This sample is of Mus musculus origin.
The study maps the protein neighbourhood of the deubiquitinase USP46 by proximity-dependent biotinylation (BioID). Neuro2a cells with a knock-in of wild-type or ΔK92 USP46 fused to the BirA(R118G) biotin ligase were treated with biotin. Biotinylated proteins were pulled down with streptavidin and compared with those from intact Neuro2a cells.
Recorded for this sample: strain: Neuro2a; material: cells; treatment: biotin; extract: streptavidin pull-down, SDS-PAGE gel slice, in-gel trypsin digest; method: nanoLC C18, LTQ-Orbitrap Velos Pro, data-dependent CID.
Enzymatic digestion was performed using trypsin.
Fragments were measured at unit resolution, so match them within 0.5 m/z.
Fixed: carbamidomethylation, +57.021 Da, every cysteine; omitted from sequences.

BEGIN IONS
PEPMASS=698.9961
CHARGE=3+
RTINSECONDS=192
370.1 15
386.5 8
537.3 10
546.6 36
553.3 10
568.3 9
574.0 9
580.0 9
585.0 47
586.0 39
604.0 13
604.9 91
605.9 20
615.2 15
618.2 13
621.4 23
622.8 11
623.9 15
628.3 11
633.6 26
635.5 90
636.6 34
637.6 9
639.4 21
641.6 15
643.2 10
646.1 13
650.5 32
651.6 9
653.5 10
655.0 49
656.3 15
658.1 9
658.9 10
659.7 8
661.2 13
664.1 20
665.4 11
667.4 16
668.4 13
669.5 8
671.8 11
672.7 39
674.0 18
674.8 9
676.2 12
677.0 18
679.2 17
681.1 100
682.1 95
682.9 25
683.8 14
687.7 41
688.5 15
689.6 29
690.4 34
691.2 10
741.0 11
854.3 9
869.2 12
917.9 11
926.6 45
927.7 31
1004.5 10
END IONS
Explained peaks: y10^2 (546.6), y12^2 (672.7), y13^2 (741.0), y15^2 (869.2), b8 (1004.5), b17^3 (650.5), b5 or y11^2 (615.2), y16^3 or b16^3 (618.2), y16^2 or b16^2 (926.6)
Best hit: DQDQQHDHPYGAPKPHPK
P(correct): 90%
Other candidates: none close
PTMs: none; Formula: C91H131N29O29; Theoretical neutral mass: 2093.9667 Da; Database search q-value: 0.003; Source protein: Huntingtin-associated protein 1 (Hap1, O35668); Protein positions: 240-257; Taxon: Mus musculus; Neutral mass: 2093.966 Da; Residues whose order the peaks leave open: D1-D3, D7-H8, P9-P17